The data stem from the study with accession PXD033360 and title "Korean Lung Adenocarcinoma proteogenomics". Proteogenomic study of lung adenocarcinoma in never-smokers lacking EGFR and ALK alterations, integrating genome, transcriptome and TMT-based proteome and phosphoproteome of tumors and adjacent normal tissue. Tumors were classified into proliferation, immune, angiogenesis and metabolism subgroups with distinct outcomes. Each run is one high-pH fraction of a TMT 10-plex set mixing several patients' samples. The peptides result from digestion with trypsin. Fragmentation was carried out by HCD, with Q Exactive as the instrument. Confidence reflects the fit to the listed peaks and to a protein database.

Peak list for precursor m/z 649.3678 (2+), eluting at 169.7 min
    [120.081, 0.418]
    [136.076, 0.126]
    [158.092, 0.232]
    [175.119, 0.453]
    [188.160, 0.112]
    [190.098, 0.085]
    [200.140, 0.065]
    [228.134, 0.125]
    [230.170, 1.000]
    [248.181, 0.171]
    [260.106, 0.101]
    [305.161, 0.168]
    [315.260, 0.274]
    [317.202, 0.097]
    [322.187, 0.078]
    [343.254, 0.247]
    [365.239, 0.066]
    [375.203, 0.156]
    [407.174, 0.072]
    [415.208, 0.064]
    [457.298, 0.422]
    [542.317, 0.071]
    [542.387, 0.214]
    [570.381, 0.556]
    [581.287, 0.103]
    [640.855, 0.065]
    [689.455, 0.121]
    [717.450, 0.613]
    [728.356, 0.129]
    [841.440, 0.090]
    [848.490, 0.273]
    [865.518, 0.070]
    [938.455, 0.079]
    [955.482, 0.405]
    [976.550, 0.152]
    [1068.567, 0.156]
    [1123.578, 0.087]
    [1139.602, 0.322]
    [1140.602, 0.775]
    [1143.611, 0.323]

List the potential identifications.
[TMT6plex]-INLFMQFR, probability 0.99

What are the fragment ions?
mz,ion
120.08,F immonium
158.09,y(1)-NH3
175.12,y(1)
200.14,int(NL-CO)
228.13,int(NL)
230.17,whole tag
260.11,int(MQ)
305.16,y(2)-NH3
315.26,a(1)
322.19,y(2)
343.25,b(1)
375.20,int(NLF)
407.17,int(FMQ)
457.30,b(2)
542.39,a(3)
570.38,b(3)
581.29,y(4)
640.86,precursor-NH3^2
689.46,a(4)
717.45,b(4)
728.36,y(5)
841.44,y(6)
848.49,b(5)
938.46,y(7)-NH3
955.48,y(7)
976.55,b(6)

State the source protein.
Inositol 1,4,5-trisphosphate-gated calcium channel ITPR3 (ITPR3, Q14573), residues 221 to 228.

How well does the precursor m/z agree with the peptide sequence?
With a calculated m/z of 649.3681, the error comes to -0.4 ppm.

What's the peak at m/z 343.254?
Identity of m/z 343.254: b(1) - the first residue (I), charge 1+.